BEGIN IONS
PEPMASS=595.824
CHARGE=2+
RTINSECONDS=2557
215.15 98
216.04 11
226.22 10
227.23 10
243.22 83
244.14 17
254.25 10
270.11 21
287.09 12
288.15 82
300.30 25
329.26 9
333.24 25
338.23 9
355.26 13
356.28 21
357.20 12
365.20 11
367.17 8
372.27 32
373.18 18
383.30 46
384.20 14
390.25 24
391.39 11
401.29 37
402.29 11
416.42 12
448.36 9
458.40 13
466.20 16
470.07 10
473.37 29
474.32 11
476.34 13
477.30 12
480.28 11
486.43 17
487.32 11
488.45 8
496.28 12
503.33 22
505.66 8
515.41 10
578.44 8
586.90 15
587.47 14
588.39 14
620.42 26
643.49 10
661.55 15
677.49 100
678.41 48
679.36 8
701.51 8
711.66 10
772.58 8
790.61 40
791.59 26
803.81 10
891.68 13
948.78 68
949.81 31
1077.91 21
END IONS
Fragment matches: 288.15 y3+ | 416.42 y4+ | 473.37 y5+ | 620.42 y6+ | 677.49 y7+ | 790.61 y8+ | 891.68 y9+ | 948.78 y10+ | 243.22 b2+ | 300.30 b3+ | 401.29 b4+ | 772.58 y8-H2O+ | 383.30 b4-H2O+ | 215.15 a2+ | 486.43 a5+ | 586.90 prec-H2O++ | 384.20 b4-H2O+ isotope | 402.29 b4+ isotope | 474.32 y5+ isotope | 678.41 y7+ isotope | 791.59 y8+ isotope | 949.81 y10+ isotope
Candidate peptides:
1. LEGTIGFGKPTA, secure, 99%
Formula: C54H87N13O17
Theoretical neutral mass: 1189.6343 Da
Cleavages seen: 8 of 11
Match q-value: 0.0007
Observed mass: 1189.633 Da
Cleavage: one end was not made by the enzyme

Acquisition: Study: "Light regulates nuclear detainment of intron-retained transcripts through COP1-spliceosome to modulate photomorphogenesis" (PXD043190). Organism: Arabidopsis thaliana. Digestion of the proteins employed trypsin. Acquisition details: instrument Orbitrap Fusion, fragmentation HCD. Fragments were measured at unit resolution, so match them within 0.5 m/z.